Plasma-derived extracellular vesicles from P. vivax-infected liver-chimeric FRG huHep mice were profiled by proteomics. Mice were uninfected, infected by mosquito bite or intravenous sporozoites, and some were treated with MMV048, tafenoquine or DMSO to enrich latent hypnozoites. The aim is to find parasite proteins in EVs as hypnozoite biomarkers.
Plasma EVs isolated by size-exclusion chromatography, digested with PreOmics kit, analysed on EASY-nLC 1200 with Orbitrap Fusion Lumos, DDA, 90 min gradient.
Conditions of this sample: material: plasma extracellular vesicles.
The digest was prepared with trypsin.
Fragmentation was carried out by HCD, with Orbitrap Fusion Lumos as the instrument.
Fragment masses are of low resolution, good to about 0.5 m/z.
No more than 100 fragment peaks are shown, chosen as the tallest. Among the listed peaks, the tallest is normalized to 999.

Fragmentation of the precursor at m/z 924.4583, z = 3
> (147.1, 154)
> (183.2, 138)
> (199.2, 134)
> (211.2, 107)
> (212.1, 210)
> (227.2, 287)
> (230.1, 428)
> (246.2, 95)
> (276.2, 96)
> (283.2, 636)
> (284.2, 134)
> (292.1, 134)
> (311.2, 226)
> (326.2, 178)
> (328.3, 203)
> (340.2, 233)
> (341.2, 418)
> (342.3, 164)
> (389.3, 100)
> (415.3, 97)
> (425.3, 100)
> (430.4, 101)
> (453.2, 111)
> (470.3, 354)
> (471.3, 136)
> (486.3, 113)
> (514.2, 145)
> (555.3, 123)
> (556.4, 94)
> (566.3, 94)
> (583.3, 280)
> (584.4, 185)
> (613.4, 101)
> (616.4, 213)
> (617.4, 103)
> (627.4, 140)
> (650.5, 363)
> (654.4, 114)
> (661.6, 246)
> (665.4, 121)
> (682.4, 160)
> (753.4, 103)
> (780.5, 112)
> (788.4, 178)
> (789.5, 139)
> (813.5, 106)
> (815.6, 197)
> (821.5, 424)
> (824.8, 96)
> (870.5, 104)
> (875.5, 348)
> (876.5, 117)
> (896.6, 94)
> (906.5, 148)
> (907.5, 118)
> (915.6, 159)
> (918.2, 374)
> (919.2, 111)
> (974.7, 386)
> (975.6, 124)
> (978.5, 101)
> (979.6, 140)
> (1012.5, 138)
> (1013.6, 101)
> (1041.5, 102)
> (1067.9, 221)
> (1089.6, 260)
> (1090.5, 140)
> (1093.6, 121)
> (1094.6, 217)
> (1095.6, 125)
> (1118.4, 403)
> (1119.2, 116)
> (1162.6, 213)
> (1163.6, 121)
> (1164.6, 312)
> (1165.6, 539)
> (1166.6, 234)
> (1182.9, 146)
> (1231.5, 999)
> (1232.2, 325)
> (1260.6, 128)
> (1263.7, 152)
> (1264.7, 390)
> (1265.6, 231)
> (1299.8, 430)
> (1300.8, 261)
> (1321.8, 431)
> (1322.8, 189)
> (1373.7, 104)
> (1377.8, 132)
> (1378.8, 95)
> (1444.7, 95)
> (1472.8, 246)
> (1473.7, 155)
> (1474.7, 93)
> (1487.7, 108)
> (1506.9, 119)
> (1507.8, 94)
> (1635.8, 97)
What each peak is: nothing assigned
Sequence: no peptide assigned
Neutral mass: 2770.353 Da